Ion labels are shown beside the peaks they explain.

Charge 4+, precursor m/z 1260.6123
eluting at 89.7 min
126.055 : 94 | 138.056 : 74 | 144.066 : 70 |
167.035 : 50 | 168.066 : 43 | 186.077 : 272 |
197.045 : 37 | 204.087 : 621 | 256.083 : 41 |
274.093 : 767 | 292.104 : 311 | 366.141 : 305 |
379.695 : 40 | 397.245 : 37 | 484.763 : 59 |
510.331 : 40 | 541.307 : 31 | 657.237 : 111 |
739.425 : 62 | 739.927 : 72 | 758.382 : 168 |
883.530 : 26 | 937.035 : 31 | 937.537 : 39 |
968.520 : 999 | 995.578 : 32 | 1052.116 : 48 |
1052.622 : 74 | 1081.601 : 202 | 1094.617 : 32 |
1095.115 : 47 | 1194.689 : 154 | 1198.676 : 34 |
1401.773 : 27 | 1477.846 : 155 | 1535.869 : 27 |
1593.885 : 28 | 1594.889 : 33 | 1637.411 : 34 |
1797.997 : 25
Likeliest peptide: none found
Precursor neutral mass: 5038.420 Da

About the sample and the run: The sample comes from Mus musculus. Recorded for this sample: strain: MIN6; material: small extracellular vesicles from beta cells. Digestion: trypsin. MS2 spectra: HCD, acquired on Orbitrap Fusion Lumos.